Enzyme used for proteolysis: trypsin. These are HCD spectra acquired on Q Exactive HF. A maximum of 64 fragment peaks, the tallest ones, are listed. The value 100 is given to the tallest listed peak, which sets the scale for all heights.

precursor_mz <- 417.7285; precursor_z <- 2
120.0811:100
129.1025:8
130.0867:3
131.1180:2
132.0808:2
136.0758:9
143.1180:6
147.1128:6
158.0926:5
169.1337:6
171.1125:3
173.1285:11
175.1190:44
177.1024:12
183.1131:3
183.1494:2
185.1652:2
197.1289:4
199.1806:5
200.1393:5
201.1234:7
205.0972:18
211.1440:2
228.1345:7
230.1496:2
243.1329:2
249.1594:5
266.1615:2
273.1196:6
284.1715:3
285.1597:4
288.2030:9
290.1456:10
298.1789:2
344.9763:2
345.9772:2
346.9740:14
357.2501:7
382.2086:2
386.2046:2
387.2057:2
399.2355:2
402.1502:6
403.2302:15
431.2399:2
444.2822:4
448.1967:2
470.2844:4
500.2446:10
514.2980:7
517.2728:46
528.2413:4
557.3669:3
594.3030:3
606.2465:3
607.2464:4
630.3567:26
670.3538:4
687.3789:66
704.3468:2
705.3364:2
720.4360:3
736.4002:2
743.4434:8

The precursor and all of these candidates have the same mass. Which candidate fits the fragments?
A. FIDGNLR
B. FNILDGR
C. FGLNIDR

Select C (FGLNIDR). b and y ion matches: 3 for A, 2 for B and 7 for C.

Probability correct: 0.99
Marked peaks: y1 175.1190 | y2 290.1456 | y3 403.2302 | y4 517.2728 | y5 630.3567 | y6 687.3789 | b2 205.0972 | y1-NH3 158.0926 | y2-NH3 273.1196 | y3-NH3 386.2046 | y4-NH3 500.2446 | y6-NH3 670.3538 | a2 177.1024 | int. GL-CO 143.1180 | int. GL 171.1125 | int. LN-CO 200.1393 | int. LN 228.1345 | F immonium 120.0811